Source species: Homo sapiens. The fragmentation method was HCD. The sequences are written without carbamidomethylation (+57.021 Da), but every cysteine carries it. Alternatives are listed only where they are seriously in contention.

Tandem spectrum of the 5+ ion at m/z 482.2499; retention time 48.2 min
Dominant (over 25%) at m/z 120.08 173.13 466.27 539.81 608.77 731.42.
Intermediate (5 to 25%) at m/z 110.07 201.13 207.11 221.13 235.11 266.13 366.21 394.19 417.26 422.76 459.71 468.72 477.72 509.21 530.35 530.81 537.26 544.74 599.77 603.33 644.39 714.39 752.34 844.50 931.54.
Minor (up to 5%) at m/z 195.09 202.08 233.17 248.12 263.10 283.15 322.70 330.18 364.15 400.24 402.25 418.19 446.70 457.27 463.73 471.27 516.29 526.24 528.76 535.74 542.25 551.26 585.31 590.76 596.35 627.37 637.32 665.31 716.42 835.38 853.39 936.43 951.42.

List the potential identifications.
#1 AGHQDKDTTFDLFSISNINRK [99%]

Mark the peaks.
120.08 (F immonium), 731.42 (y6), 466.27 (y8 2+), 173.13 (internal-SI-CO), 608.77 (b11 2+), 539.81 (y9 2+), 366.21 (y6 2+), 201.13 (internal-SI), 422.76 (y7 2+), 266.13 (b3), 714.39 (y6-NH3), 644.39 (y5), 530.35 (y4), 468.72 (b9-H2O 2+), 417.26 (y3), 110.07 (H immonium), 477.72 (b9 2+), 207.11 (internal-FS-CO), 844.50 (y7), 931.54 (y8), 235.11 (internal-FS), 509.21 (b5), 394.19 (b4), 530.81 (y9-H2O 2+), 752.34 (b7), 599.77 (b11-H2O 2+), 665.31 (b12 2+), 202.08 (internal-SN), 542.25 (b10-H2O 2+), 248.12 (b3-H2O), 551.26 (b10 2+), 263.10 (internal-FD), 853.39 (b8), 364.15 (internal-TFD), 400.24 (y3-NH3), 627.37 (y5-NH3), 596.35 (y10 2+), 322.70 (y5 2+), 457.27 (y8-H2O 2+), 835.38 (b8-H2O), 418.19 (b8-H2O 2+), 936.43 (b9-H2O), 195.09 (internal-GH)